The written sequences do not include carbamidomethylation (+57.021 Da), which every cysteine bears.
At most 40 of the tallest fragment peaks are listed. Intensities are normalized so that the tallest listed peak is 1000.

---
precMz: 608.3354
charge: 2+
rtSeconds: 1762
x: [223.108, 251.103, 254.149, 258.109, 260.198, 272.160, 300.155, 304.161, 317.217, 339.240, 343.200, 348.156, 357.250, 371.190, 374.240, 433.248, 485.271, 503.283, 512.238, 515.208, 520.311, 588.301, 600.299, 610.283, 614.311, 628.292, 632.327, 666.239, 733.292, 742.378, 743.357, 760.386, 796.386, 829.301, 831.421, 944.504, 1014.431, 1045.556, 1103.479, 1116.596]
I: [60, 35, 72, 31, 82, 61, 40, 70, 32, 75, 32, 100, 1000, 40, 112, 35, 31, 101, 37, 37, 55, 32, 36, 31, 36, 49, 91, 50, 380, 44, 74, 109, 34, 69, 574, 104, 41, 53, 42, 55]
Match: VATIAQEEGLGK
Certainty: 99%
Molecular formula: C52H90N14O19
Error: +4.6 ppm
Intensity explained: 38%
Protein: Glycerol-3-phosphate dehydrogenase SDP6, mitochondrial (SDP6, Q9SS48)
Residues: 525-536
Protein's organism: Arabidopsis thaliana
Neutral mass: 1214.656 Da
Matched peaks:
254.149 b3-H2O
272.160 b3
317.217 y3
374.240 y4
485.271 y5-H2O
503.283 y5
614.311 y6-H2O
632.327 y6
742.378 y7-H2O
743.357 y7-NH3
760.386 y7
831.421 y8
944.504 y9
1045.556 y10
1116.596 y11
Another precursor seems to contribute: IGEAIPGCDER, charge 2, m/z 608.79; its peaks: b3 300.155, y2 304.161, b4 371.190, y6 733.292, y10 1103.479

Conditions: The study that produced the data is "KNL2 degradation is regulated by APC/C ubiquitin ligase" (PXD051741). Sample organism: Arabidopsis thaliana. GS-tagged KNL2 was affinity-purified on IgG magnetic beads from PSB-D cell extracts, separated by SDS-PAGE, and the gel lanes were sliced and digested in-gel with trypsin. Peptides were run on a C18 nanoLC coupled to a maXis plus UHR-QTOF with DDA and CID. Experimental condition: extract: IgG bead affinity purification, in-gel tryptic digest. The digestion used trypsin. The experiment used maXis as its mass spectrometer.